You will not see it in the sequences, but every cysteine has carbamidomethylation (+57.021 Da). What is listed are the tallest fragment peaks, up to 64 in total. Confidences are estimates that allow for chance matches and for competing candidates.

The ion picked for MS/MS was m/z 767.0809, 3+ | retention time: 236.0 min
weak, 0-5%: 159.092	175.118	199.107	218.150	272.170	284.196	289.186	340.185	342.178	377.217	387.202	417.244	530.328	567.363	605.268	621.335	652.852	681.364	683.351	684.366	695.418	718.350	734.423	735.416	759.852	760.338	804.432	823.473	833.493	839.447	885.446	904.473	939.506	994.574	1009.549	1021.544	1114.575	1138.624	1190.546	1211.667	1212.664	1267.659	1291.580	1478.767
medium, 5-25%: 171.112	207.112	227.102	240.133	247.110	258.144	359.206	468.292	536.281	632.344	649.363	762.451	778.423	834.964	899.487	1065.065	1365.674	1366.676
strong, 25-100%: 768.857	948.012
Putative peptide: GISFPEISTRPPLGSTELQAAK
Posterior probability: 99%
Mods: none
Organism: Homo sapiens
Assigned peaks: 948.012 = y18++ | 778.423 = y15++ | 834.964 = y16++ | 240.133 = b3-H2O | 171.112 = b2 | 899.487 = y17++ | 258.144 = b3 | 1065.065 = y20++ | 387.202 = b4-H2O | 684.366 = internal PEISTR | 289.186 = y3 | 340.185 = internal PEI | 939.506 = y18-NH3++ | 1212.664 = y12 isotope | 218.150 = y2 | 1211.667 = y12 | 1021.544 = y19++ | 530.328 = y5 | 681.364 = y19+++ | 904.473 = y9 | 885.446 = b17++ | 417.244 = y4

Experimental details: Sample from Homo sapiens. The sample: strain: K562; treatment: none (nuclear proteome); extract: nuclear extract, FASP digest; method: label-free, SAX fractionation; fraction: SAX pH 11. Fragmentation: HCD.